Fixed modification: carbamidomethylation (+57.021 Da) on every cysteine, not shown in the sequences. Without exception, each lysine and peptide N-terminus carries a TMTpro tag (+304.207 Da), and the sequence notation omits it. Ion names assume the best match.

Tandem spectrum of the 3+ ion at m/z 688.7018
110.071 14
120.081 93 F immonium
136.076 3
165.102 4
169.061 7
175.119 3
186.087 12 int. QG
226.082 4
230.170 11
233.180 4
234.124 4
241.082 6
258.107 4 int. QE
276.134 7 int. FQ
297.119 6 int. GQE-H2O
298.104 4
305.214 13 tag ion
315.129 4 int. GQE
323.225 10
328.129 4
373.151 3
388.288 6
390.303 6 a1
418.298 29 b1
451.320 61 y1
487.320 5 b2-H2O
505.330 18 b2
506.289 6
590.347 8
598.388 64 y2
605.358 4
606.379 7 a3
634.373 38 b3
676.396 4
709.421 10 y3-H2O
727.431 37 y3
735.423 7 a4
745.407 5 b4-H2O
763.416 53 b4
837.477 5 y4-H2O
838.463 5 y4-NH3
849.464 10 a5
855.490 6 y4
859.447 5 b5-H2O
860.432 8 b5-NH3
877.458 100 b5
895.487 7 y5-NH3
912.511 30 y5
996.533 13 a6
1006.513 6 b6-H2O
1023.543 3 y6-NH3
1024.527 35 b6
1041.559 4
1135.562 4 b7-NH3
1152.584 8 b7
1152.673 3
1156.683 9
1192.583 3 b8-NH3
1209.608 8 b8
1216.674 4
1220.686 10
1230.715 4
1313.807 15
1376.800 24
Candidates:
1) LSEENFQGQEFK (99%)
Formula: C80[13C]14H144N18[15N]4O29
Error: +0.7 ppm
Share of listed intensity explained: 80%
Organism: Rattus norvegicus
Residues whose order the peaks leave open: none

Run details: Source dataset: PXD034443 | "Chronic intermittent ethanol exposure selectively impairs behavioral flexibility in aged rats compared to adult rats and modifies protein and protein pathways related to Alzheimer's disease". Organism of origin: Rattus norvegicus. Hippocampus homogenized in 8 M urea/HEPES by sonication, reduced with TCEP, alkylated with iodoacetamide, trypsin digested; TMTpro labelled, fractionated, phosphopeptides enriched for phospho runs; analysed on Q Exactive HF. Sample conditions: material: hippocampus; time: young adult (8 weeks old at start); tmt mix: ethanol gavage and water gavage rats; fraction: 21. Proteins were digested with trypsin. Data were collected on Q Exactive HF.